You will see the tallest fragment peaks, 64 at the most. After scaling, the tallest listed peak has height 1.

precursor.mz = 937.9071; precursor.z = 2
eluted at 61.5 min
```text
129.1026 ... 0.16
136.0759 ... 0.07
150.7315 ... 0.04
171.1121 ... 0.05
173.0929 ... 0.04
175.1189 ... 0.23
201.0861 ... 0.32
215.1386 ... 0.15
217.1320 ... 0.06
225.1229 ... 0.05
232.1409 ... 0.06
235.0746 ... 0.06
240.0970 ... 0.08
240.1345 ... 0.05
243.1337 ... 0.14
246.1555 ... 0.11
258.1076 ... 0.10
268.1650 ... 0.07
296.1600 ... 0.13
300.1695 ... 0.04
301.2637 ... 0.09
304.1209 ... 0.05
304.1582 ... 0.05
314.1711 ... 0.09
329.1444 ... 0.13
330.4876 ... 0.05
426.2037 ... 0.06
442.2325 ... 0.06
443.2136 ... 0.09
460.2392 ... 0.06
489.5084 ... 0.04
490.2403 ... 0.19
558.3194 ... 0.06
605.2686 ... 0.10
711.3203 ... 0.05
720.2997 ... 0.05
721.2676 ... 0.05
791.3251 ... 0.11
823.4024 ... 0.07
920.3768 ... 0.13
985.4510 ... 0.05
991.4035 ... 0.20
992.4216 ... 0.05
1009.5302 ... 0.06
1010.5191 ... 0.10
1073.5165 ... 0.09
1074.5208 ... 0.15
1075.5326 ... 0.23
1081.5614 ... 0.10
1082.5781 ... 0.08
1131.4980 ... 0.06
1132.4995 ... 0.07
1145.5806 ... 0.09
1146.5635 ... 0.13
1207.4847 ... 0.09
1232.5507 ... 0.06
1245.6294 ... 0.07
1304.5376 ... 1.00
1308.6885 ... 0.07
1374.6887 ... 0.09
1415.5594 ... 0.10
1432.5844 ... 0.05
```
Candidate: unassigned
Observed mass: 1873.800 Da

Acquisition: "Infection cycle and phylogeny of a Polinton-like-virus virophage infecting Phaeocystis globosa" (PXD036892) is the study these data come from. Viral lysates: SDS lysis, SDS-PAGE and in-gel trypsin digestion, 60 min gradient. Cells: SDS lysis, bead beating and sonication, S-Trap in-solution trypsin digestion, 120 min gradient. Nano-LC-MS/MS on Q Exactive Plus or HF, positive mode, data-dependent HCD. The sample: method: Q Exactive HF. The proteins underwent trypsin digestion. Fragmentation mode: HCD.